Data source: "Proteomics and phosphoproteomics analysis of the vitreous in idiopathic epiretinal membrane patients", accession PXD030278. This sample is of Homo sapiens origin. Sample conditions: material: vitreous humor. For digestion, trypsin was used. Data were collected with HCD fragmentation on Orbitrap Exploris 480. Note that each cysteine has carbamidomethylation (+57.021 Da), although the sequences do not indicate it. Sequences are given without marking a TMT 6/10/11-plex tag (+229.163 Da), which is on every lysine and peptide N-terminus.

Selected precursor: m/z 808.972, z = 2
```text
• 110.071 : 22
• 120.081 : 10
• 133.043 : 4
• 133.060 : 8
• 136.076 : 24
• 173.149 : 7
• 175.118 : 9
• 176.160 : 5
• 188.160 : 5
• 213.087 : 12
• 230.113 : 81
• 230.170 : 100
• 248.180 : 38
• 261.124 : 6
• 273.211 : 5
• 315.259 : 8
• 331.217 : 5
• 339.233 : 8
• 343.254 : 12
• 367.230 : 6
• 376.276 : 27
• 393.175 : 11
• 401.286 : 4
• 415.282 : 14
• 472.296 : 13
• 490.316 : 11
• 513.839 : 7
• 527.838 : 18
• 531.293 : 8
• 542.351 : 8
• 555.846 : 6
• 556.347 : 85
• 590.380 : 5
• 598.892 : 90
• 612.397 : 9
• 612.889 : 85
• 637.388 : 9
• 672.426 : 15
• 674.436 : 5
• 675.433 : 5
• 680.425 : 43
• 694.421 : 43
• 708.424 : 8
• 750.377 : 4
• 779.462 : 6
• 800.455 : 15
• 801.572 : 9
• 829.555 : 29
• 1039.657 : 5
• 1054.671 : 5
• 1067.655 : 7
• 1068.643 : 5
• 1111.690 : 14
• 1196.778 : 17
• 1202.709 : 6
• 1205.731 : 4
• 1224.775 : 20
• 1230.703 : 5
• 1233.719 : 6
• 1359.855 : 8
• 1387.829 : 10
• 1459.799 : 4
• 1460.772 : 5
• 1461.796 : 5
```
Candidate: LEKPQGLYPN
Confidence: very high, 99%
Also possible: none found
Modifications: only the fixed ones
Formula: C69[13C]8H123N15[15N]2O20
Protein: Mannosyl-oligosaccharide 1,2-alpha-mannosidase IA (MAN1A1, P33908)
Residues: 383-392
Precursor neutral mass: 1615.929 Da
Ion assignments:
  133.060 y1
  136.076 imm. Y
  213.087 y2-17
  230.113 y2
  230.170 whole tag
  261.124 int(YP)
  315.259 a1
  343.254 b1
  393.175 y3
  472.296 b2
  527.838 b5^2
  556.347 b6^2
  612.889 b7^2
  694.421 b8^2
  800.455 prec-17^2
  829.555 b3
  1054.671 b5
  1111.690 b6
  1196.778 a7
  1224.775 b7
  1387.829 b8